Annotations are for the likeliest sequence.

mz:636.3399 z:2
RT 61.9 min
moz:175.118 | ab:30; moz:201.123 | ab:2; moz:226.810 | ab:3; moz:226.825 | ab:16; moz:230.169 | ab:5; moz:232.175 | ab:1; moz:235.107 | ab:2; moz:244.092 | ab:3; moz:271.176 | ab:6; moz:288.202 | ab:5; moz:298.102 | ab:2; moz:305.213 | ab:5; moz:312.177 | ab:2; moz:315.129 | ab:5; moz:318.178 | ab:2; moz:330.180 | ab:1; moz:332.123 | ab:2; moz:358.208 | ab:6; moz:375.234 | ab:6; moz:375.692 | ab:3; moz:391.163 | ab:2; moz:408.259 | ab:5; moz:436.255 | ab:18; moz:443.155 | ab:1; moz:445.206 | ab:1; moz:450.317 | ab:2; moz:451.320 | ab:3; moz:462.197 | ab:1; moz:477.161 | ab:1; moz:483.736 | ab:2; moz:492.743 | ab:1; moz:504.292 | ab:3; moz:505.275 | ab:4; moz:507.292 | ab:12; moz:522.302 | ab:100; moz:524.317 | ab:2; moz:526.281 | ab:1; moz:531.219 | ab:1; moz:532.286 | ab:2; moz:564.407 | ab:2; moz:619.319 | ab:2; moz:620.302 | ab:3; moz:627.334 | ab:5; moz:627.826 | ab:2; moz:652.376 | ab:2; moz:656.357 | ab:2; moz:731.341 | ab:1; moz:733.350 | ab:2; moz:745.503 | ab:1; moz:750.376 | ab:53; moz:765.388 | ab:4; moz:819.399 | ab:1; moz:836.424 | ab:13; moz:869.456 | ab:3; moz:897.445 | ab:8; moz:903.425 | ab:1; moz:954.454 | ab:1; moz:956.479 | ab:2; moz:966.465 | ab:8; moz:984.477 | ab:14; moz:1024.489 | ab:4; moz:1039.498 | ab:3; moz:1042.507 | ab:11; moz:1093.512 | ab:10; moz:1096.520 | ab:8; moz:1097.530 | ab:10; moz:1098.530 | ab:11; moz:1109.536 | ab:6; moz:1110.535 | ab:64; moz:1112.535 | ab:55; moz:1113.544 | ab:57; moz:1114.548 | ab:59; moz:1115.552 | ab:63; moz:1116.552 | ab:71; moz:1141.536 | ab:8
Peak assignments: 175.118 [y1]; 288.202 [y2]; 375.234 [y3]; 522.302 [y4]; 765.388 [y6]; 836.424 [y7]; 436.255 [b1]; 507.292 [b2]; 750.376 [b4]; 897.445 [b5]; 984.477 [b6]; 271.176 [y2-NH3]; 358.208 [y3-NH3]; 504.292 [y4-H2O]; 505.275 [y4-NH3]; 619.319 [y5-H2O]; 620.302 [y5-NH3]; 819.399 [y7-NH3]; 733.350 [b4-NH3]; 966.465 [b6-H2O]; 408.259 [a1]; 956.479 [a6]; 627.334 [prec-H2O^2]; 627.826 [prec-NH3^2]; 315.129 [internal AQD]; 391.163 [internal QDF]; 462.197 [internal AQDF]; 305.213 [intact tag]
Peptide: [+304.2071]-MAQDFSLR, near certain
Chemical formula: C49[13C]7H91N13[15N]2O16S; Theoretical neutral mass: 1270.6664 Da; Error: -0.9 ppm; Matched intensity: 39%; Bonds covered: 6 of 7; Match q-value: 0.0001; Protein's organism: Bdellovibrio bacteriovorus; Neutral mass: 1270.665 Da

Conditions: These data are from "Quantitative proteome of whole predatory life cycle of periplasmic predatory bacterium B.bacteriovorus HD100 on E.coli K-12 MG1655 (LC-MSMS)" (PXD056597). The sample analysed here came from Bdellovibrio bacteriovorus HD100. Experimental condition: strain: HD100 and K-12 MG1655; material: cell pellet; genotype: wild type; medium: Ca/HEPES buffer. Peptides were produced with trypsin as the protease. Instrument: Orbitrap Fusion Lumos.